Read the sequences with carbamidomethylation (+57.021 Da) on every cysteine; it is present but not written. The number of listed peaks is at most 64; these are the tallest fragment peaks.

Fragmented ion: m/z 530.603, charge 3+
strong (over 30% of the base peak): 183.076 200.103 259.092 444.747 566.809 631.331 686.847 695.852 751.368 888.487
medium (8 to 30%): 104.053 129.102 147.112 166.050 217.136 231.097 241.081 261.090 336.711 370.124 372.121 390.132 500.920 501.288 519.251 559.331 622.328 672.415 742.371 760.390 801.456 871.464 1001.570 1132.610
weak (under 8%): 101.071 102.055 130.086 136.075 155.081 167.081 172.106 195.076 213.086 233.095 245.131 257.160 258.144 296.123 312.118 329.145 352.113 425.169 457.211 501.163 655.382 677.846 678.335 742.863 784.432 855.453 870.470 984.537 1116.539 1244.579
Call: AQEEMISELRQQK (high)
Modifications: none
Bond coverage: 9 of 12
Source protein: Citron Rho-interacting kinase (CIT, O14578)
Position in protein: 804-816
Species: Homo sapiens
Measured neutral mass: 1588.787 Da
Matched peaks: 147.112 y1, 559.331 y4, 672.415 y5, 336.711 y5(2+), 801.456 y6, 888.487 y7, 444.747 y7(2+), 1001.570 y8, 501.288 y8(2+), 1132.610 y9, 566.809 y9(2+), 631.331 y10(2+), 695.852 y11(2+), 200.103 b2, 329.145 b3, 129.102 y1-H2O, 130.086 y1-NH3, 257.160 y2-H2O, 258.144 y2-NH3, 655.382 y5-NH3, 784.432 y6-NH3, 870.470 y7-H2O, 871.464 y7-NH3, 984.537 y8-NH3, 622.328 y10-H2O(2+), 686.847 y11-H2O(2+), 751.368 y12-NH3(2+), 183.076 b2-NH3, 312.118 b3-NH3, 172.106 a2, 217.136 internal MI-CO, 231.097 internal EE-CO, 233.095 internal EM-CO, 241.081 internal EE-H2O, 245.131 internal MI, 259.092 internal EE, 261.090 internal EM, 372.121 internal EEM-H2O, 390.132 internal EEM, 101.071 Q immonium, 102.055 E immonium, 104.053 M immonium

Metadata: Species of origin: Homo sapiens. Recorded for this sample: material: brain; extract: sarkosyl-insoluble fraction; clinical group: Parkinson's disease; method: label-free LC-MS/MS, Q Exactive Plus. Proteolytic enzyme: trypsin. Fragmentation: HCD.